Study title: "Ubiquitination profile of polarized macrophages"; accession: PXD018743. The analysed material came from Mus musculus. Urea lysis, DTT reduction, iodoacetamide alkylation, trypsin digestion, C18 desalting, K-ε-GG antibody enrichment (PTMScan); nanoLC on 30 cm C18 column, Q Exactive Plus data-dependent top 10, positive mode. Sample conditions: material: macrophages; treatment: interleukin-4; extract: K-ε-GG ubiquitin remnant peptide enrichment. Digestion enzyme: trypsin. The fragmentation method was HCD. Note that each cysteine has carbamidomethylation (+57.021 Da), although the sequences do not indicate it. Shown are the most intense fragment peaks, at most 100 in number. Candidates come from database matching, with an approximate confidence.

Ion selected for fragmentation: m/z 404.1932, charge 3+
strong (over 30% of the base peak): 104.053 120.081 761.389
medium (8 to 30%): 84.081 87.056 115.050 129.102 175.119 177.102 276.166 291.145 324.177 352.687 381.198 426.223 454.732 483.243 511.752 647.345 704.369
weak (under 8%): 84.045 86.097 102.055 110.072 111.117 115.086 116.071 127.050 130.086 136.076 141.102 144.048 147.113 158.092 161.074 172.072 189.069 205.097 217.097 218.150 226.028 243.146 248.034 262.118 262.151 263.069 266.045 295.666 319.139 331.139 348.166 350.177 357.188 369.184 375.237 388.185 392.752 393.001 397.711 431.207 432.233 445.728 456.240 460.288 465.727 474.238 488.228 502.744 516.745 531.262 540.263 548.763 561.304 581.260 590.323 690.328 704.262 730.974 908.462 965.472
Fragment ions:
mz,ion
175.119,y(1)
276.166,y(2)
647.345,y(4)
324.177,y(4)^2
704.369,y(5)
352.687,y(5)^2
761.389,y(6)
381.198,y(6)^2
908.462,y(7)
454.732,y(7)^2
965.472,y(8)
483.243,y(8)^2
511.752,y(9)^2
540.263,y(10)^2
189.069,b(2)
158.092,y(1)-NH3
388.185,y(3)-NH3
445.728,y(7)-H2O^2
474.238,y(8)-H2O^2
502.744,y(9)-H2O^2
531.262,y(10)-H2O^2
161.074,a(2)
87.056,internal GG-CO
115.050,internal GG
172.072,internal GGG
177.102,internal GF-CO
205.097,internal GF
262.118,internal GGF
319.139,internal GGGF
357.188,internal GGK(gg)
84.045,immonium E-H2O
102.055,immonium E
104.053,immonium M
120.081,immonium F
Leading candidate: MGGGFGGK(gg)ETR 99%
Elemental formula: C49H79N17O17S; Calculated mass: 1209.5561 Da; Precursor error: +1.4 ppm; Share of listed intensity explained: 74%; Cleavages seen: 9 of 10; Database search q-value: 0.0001; Taxon: Mus musculus